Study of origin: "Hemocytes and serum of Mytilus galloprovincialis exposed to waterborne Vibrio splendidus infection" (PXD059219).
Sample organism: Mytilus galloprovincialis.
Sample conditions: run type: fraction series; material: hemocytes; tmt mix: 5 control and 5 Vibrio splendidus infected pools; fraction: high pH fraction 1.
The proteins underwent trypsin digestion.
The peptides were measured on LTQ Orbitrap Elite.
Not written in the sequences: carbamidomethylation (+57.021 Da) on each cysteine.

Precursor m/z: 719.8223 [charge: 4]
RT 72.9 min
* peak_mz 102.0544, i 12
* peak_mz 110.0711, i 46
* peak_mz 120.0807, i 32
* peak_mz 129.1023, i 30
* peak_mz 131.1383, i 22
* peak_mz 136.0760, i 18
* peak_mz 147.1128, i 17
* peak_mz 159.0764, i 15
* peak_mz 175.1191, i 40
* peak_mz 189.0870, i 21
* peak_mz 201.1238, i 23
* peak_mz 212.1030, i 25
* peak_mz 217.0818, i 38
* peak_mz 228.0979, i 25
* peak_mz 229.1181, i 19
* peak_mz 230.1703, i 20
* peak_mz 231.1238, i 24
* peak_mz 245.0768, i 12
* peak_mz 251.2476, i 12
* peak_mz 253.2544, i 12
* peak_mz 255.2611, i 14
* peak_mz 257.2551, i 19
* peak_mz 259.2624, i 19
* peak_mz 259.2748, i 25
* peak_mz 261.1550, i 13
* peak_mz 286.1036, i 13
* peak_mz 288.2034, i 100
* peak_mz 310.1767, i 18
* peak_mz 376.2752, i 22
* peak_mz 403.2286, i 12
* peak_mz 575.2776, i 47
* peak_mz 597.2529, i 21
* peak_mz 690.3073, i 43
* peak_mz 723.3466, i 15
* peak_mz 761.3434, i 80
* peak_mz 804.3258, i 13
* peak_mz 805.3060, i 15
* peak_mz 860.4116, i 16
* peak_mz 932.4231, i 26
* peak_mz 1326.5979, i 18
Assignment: KHDDEVHAHCEVFPNSNVADGDDIR 0.90
Theoretical neutral mass: 2875.2580 Da
Matched intensity: 56%
Cleavages seen: 8 of 24
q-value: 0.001
Measured neutral mass: 2875.260 Da
Order not fixed by the main ion series: K1-A8, H9-N17, G21-D22
Fragment assignments:
  175.1191 y1
  288.2034 y2
  403.2286 y3
  575.2776 y5
  690.3073 y6
  761.3434 y7
  860.4116 y8
  932.4231 b8
  201.1238 int(EV-CO)
  212.1030 int(PN)
  217.0818 int(DE-CO)
  229.1181 int(EV)
  245.0768 int(DE)
  102.0544 immonium E
  110.0711 immonium H
  120.0807 immonium F